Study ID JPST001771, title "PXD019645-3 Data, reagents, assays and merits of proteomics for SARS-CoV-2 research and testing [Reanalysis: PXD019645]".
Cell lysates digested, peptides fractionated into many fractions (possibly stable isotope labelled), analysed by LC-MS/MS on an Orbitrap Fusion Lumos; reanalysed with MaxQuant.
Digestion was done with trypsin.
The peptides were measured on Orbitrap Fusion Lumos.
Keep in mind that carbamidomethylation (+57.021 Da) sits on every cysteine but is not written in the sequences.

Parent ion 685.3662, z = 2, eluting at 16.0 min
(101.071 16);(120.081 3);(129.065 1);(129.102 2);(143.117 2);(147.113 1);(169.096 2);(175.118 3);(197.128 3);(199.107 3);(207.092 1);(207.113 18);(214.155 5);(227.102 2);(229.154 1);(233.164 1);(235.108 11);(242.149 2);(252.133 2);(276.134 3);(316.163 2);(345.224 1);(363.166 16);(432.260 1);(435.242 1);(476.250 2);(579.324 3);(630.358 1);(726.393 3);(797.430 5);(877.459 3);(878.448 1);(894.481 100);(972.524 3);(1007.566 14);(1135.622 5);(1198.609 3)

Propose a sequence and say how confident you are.
SFQLPAFFSGLR (99%)

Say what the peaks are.
y8 = 894.481, a2 = 207.113, b3 = 363.166, imm Q = 101.071, y9 = 1007.566, b2 = 235.108, y7 = 797.430, y10 = 1135.622, QL-CO internal = 214.155, imm F = 120.081, y6 = 726.393, FQ internal = 276.134, y1 = 175.118, y5 = 579.324, y8-NH3 = 877.459, PAF internal = 316.163, PA internal = 169.096, b4 = 476.250, QL internal = 242.149, y4 = 432.260, y3 = 345.224

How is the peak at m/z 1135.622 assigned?
Identity of m/z 1135.622: y10 - the last 10 residues (QLPAFFSGLR), charge 1+.

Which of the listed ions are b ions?
b2, b3 and b4.

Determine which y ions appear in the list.
y1, y3, y4, y5, y6, y7, y8, y9 and y10.

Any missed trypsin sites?
No site was missed.